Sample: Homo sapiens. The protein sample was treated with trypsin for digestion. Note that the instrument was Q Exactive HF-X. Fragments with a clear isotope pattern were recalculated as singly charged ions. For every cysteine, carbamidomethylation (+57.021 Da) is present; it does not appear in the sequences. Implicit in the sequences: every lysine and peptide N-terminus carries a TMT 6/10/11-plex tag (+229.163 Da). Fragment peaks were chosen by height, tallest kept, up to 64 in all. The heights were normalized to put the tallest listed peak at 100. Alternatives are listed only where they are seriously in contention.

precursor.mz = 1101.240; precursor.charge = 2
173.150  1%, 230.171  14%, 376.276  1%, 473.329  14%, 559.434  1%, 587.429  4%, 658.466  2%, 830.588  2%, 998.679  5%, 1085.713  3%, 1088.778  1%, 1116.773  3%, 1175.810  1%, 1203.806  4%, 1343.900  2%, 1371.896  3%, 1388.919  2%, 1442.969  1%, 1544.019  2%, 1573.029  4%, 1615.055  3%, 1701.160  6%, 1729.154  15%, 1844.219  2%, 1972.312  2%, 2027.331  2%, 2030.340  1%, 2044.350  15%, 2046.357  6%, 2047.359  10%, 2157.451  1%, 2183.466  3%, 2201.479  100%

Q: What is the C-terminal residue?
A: Lysine, symbol K.

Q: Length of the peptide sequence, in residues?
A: A total of 10 residues.

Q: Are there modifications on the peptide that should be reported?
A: No, there is none to report.

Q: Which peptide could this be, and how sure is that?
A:
1. KATKSPAKPK (0.99)

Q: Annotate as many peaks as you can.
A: y1 (376.276); y2 (473.329); y3 (830.588); y5 (998.679); y6 (1085.713); y7 (1442.969); y8 (1544.019); y9 (1615.055); b1 (587.429); b2 (658.466); b4 (1116.773); b5 (1203.806); b7 (1371.896); b8 (1729.154); a1 (559.434); a4 (1088.778); a5 (1175.810); a7 (1343.900); a8 (1701.160); p (2201.479); cleaved tag (230.171)

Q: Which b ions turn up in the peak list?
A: b1, b2, b4, b5, b7 and b8.

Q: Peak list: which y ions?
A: y1, y2, y3, y5, y6, y7, y8 and y9.